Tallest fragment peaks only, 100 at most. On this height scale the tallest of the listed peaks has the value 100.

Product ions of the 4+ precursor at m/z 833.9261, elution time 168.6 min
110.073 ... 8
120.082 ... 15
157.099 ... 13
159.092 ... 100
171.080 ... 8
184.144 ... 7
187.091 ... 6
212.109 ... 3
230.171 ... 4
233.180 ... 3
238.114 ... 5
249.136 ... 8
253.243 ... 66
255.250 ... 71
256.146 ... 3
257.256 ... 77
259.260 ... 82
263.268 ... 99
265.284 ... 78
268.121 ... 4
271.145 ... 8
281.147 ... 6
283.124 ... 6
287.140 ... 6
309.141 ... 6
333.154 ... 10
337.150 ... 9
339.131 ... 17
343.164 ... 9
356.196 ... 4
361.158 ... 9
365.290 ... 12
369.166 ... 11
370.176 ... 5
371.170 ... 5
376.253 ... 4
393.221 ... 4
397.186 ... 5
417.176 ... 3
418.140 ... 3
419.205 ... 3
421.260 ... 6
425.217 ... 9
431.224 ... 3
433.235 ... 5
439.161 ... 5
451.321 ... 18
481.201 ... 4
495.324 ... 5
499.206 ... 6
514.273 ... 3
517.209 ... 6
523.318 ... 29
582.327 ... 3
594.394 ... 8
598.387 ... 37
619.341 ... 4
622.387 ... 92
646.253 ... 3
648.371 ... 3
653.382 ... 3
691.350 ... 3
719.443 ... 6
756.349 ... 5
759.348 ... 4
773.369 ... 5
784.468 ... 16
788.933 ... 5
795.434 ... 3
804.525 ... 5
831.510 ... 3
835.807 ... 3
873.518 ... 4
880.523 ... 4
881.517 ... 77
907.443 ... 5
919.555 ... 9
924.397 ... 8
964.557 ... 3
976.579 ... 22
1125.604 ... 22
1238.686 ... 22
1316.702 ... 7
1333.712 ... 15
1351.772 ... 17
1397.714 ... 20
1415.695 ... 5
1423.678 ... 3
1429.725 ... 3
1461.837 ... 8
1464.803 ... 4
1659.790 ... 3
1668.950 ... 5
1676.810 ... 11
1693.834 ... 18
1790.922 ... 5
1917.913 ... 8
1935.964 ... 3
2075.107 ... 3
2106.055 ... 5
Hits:
- [TMTpro]-AFVPISGWNGDNMLEPSANM[Oxidation]PWFK[TMTpro] (0.98)
Mods: a TMTpro tag on the N-terminus, oxidation on M20 and a TMTpro tag on K24
Molecular formula: C141[13C]14H228N32[15N]4O41S2
Calculated mass: 3331.6655 Da
Precursor mass error: +2.9 ppm
Explained intensity: 37%
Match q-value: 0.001
Measured neutral mass: 3331.675 Da
Termini: one end was not made by the enzyme
Residues the ladder does not order: I5-S6, W8-G10, D11-M13, L14-E15, P16-M20
Peak annotations:
159.092  immonium W
622.387  b(3)
881.517  y(4)
598.387  y(2)
523.318  b(2)
976.579  b(7)
1397.714  y(9)
1693.834  b(13)
451.321  y(1)
784.468  y(3)
1333.712  b(10)
120.082  immonium F
1676.810  b(13)-NH3
919.555  b(6)
594.394  a(3)
1917.913  b(15)-H2O
1316.702  b(10)-NH3
517.209  int(PSANM[Oxidation])
719.443  b(4)
495.324  a(2)
376.253  b(1)
1935.964  b(15)
418.140  int(GDNM)
964.557  y(5)-CH4SO

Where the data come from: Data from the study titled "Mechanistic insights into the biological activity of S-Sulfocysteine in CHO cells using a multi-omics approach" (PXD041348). Derived from Cricetulus griseus. The sample: run type: fraction series; strain: CHO-K1 GS; material: cells; extract: tryptic peptides, high pH reversed-phase fraction; fraction: fraction 4. Proteolysis was carried out with trypsin. The data come from timsTOF Pro.